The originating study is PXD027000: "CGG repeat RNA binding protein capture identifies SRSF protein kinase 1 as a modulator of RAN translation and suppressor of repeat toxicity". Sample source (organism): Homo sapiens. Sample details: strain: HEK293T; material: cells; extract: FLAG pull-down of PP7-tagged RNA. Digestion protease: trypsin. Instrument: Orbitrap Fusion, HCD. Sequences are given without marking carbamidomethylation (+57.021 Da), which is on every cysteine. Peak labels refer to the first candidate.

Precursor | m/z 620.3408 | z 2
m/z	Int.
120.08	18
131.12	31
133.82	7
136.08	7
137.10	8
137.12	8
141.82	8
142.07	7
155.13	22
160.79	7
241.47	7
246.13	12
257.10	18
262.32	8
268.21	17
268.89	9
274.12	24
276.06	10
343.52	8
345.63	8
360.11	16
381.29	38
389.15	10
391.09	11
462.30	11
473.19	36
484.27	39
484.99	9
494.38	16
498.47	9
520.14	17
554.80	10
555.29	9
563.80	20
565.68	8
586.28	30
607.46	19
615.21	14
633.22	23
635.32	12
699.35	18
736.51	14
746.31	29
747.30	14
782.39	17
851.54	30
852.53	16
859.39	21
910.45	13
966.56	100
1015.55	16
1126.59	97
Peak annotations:
155.13	y1 +K(+8.01)
268.21	y2 +I
381.29	y3 +L
494.38	y4 +I
607.46	y5 +L
736.51	y6 +E
851.54	y7 +D
966.56	y8 +D
1126.59	y9 +C
563.80	y9(2+)
274.12	b2 +IC
389.15	b3 +D
633.22	b5 +DE
746.31	b6 +L
859.39	b7 +I
137.12	y1-H2O
554.80	y9-H2O(2+)
555.29	y9-NH3(2+)
615.21	b5-H2O
246.13	a2
276.06	internal CD
360.11	internal DDE
391.09	internal CDD
473.19	internal DDEL
520.14	internal CDDE
Interpretation: ICDDELILIK(+8.01)
Estimated probability: 0.99
Modifications: a heavy SILAC label on K10
Chemical formula: C48[13C]6H94N10[15N]2O18S
Precursor error: -0.1 ppm
Share of listed intensity explained: 63%
Bonds covered: 9 of 9
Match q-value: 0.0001
Residues whose order the peaks leave open: none